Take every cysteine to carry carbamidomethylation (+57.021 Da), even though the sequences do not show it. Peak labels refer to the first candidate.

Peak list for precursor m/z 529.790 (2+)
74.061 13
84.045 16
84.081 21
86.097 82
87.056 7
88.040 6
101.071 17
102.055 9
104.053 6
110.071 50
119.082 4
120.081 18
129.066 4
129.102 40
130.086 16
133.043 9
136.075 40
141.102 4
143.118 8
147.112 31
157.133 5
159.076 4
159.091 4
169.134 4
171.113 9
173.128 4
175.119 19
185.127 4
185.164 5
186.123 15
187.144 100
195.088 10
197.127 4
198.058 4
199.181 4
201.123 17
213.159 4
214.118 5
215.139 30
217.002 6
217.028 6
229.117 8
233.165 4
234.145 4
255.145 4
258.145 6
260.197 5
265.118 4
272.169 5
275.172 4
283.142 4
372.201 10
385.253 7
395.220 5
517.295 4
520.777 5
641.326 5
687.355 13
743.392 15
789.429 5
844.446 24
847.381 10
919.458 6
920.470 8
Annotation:
y1	147.112
y2	275.172
y4	517.295
y6	743.392
y6++	372.201
y7	844.446
b2	215.139
y1-H2O	129.102
y1-NH3	130.086
y2-NH3	258.145
b2-H2O	197.127
a1	74.061
a2	187.144
p-H2O++	520.777
immonium E-H2O	84.045
immonium K-NH3	84.081
immonium L/I	86.097
immonium Q	101.071
immonium E	102.055
Proposed sequence: TITPEELQK (firm)
Molecular formula: C46H79N11O17; Theoretical neutral mass: 1057.5655 Da; Intensity explained: 54%

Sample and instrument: Digestion was done with trypsin. MS/MS on Q Exactive HF-X, fragmentation by HCD.